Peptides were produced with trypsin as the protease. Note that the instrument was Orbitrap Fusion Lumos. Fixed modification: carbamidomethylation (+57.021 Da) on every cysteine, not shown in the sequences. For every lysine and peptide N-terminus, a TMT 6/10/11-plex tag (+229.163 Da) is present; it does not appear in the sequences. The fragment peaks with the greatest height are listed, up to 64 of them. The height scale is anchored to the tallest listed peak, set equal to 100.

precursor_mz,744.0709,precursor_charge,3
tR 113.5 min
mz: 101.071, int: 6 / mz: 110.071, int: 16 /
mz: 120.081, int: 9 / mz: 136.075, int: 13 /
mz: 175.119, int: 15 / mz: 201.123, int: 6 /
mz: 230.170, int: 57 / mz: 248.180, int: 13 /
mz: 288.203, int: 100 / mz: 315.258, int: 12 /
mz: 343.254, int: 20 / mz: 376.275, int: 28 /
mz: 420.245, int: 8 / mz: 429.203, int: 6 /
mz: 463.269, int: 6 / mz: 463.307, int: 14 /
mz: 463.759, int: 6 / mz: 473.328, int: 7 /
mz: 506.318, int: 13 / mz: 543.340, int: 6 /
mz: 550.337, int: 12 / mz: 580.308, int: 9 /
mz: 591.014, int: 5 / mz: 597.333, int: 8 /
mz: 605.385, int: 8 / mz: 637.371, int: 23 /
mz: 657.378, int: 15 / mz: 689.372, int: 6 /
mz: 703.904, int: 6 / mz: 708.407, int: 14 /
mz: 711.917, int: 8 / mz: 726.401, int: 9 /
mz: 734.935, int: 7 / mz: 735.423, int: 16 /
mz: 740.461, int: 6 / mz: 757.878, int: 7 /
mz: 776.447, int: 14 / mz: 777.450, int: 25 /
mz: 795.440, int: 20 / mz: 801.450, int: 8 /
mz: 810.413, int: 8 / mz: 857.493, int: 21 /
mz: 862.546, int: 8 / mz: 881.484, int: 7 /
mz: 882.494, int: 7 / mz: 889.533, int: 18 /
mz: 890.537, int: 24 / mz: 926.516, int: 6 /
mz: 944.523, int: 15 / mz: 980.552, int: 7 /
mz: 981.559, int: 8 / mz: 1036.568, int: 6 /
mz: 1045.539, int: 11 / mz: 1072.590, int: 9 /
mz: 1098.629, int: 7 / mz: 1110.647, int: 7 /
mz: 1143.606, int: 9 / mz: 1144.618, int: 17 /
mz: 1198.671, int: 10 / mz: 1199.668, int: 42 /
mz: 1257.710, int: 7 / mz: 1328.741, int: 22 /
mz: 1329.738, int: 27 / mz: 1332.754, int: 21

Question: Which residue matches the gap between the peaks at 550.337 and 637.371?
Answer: gap=87.034; residue=serine (S); residue mass=87.032

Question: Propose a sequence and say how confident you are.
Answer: EALNSLSQLSYSASSSK, 99%

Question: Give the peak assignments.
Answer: 101.071 [imm Q], 136.075 [imm Y], 230.170 [cleaved tag], 376.275 [y1], 463.307 [y2], 543.340 [b3], 550.337 [y3], 637.371 [y4], 657.378 [b4], 708.407 [y5], 726.401 [b5-H2O], 795.440 [y6], 857.493 [b6], 926.516 [b7-H2O], 944.523 [b7], 1045.539 [y8], 1072.590 [b8]